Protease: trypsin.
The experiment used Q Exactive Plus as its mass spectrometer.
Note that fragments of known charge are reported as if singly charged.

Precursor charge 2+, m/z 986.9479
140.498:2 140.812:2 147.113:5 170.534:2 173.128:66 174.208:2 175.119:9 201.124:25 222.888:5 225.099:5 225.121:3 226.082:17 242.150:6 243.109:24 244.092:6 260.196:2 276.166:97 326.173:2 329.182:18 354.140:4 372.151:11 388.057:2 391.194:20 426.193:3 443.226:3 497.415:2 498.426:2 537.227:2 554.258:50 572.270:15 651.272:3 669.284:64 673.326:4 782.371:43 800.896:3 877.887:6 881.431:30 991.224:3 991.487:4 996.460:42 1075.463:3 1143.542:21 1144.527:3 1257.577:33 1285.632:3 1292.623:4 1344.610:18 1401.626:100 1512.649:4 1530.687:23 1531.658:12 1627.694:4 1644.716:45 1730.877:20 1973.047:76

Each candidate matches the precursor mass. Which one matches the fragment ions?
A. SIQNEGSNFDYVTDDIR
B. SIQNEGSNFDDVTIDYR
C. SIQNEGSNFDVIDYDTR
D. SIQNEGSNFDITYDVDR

Selected: C, SIQNEGSNFDVIDYDTR.

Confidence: confident, 99%
Explained peaks:
173.128 a2
175.119 y1
201.124 b2
226.082 NE-H2O internal
242.150 IQ internal
243.109 QN internal
244.092 NE internal
276.166 y2
329.182 b3
354.140 QNE-H2O internal
372.151 QNE internal
391.194 y3
426.193 b4-NH3
443.226 b4
537.227 y4-NH3
554.258 y4
572.270 b5
651.272 y5-H2O
669.284 y5
782.371 y6
877.887 y15-H2O++
881.431 y7
996.460 y8
1143.542 y9
1257.577 y10
1344.610 y11
1401.626 y12
1512.649 y13-H2O
1530.687 y13
1627.694 y14-NH3
1644.716 y14